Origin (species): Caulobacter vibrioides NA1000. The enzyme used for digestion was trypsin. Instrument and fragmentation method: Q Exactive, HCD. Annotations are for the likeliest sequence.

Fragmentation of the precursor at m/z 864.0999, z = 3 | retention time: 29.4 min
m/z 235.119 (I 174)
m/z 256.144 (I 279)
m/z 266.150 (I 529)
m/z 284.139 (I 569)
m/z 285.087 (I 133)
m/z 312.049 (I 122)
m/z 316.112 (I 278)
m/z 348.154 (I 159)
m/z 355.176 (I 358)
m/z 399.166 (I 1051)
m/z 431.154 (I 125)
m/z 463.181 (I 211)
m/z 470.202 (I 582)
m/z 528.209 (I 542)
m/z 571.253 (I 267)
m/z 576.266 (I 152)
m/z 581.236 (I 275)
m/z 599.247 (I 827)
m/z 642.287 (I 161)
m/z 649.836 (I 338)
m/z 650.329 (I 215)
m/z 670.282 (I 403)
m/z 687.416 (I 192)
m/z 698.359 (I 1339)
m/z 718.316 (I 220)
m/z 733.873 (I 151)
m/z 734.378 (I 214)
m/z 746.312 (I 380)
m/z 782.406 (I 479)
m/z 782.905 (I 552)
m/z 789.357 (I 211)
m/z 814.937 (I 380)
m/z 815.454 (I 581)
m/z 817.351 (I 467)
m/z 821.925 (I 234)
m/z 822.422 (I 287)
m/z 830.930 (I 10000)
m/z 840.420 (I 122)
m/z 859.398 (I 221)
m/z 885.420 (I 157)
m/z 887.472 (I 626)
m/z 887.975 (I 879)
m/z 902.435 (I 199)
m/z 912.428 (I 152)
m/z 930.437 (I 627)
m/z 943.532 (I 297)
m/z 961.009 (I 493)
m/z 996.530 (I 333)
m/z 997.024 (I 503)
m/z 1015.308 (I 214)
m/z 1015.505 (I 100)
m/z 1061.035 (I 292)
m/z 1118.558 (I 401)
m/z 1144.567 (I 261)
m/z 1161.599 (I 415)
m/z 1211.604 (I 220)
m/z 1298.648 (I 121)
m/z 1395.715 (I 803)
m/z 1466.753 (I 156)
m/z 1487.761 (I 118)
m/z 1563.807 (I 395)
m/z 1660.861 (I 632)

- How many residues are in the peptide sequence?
  Its length is 23 residues.

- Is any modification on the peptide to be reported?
  Yes, the peptide carries dioxidation on W14.

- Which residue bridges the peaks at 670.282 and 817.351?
  A difference of 147.069 is observed; it matches phenylalanine (F), residue mass 147.068.

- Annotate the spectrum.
  687.416 -> y6, 943.532 -> y9, 1161.599 -> y10, 1298.648 -> y11, 649.836 -> y11^2, 1395.715 -> y12, 698.359 -> y12^2, 1466.753 -> y13, 733.873 -> y13^2, 1563.807 -> y14, 782.406 -> y14^2, 1660.861 -> y15, 830.930 -> y15^2, 887.472 -> y16^2, 961.009 -> y17^2, 996.530 -> y18^2, 1061.035 -> y19^2, 1118.558 -> y20^2, 1211.604 -> y21^2, 840.420 -> y22^3, 355.176 -> b3, 470.202 -> b4, 599.247 -> b5, 670.282 -> b6, 817.351 -> b7, 930.437 -> b8, 1144.567 -> y10-NH3, 821.925 -> y15-H2O^2, 822.422 -> y15-NH3^2, 581.236 -> b5-H2O, 912.428 -> b8-H2O, 571.253 -> a5, 642.287 -> a6, 789.357 -> a7, 902.435 -> a8, 235.119 -> internal-PH, 256.144 -> internal-PW-CO, 266.150 -> internal-PPA, 284.139 -> internal-PW, 316.112 -> internal-DEA, 348.154 -> internal-EAF, 399.166 -> internal-PWD, 431.154 -> internal-WDE, 463.181 -> internal-DEAF, 528.209 -> internal-PWDE, 746.312 -> internal-PWDEAF, 734.378 -> y13^2 iso1, 782.905 -> y14^2 iso1, 887.975 -> y16^2 iso1, 997.024 -> y18^2 iso1

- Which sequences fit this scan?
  {"APWDEAFLPPAPHW(diox)QGASQALIR": "90%"}